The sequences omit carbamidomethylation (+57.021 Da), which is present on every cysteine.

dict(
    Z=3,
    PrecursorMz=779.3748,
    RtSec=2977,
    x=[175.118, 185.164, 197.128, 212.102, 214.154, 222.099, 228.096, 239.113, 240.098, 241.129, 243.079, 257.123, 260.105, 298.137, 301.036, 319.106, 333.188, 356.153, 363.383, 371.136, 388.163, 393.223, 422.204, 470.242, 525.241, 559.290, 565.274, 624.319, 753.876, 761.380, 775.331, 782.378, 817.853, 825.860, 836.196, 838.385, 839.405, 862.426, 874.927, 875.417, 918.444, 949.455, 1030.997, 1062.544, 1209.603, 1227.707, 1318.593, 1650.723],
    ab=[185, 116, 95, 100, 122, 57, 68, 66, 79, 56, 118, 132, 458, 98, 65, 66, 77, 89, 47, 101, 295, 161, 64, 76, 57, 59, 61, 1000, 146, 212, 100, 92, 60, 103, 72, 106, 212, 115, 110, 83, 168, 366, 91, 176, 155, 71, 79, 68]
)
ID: MQQLSAGGGPAEFLSTHPGHGTR, probability 99%
Modifications: none; Elemental formula: C99H154N32O32S; Error: -4.4 ppm; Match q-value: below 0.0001; Species: Nitrospira moscoviensis; Neutral mass: 2335.103 Da; Residues the ladder does not order: M1-Q2, P10-E12, P18-G19
Peak labels: {"y6": 624.319, "b2": 260.105, "y9": 949.455, "b3": 388.163, "y7": 761.380, "y17^2": 839.405, "y1": 175.118, "y10": 1062.544, "y19^2": 918.444, "y11": 1209.603, "y14^2": 753.876, "QQ internal": 257.123, "b2-NH3": 243.079, "y8": 862.426, "y18^2": 874.927, "b3-NH3": 371.136, "GGP internal": 212.102, "PAE internal": 298.137, "y15^2": 782.378, "b21^2": 1030.997, "y3": 333.188, "y4": 470.242, "TH internal": 239.113}

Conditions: Sample: Nitrospira moscoviensis. Cleavage enzyme: trypsin. Tandem mass spectra were obtained on Q Exactive.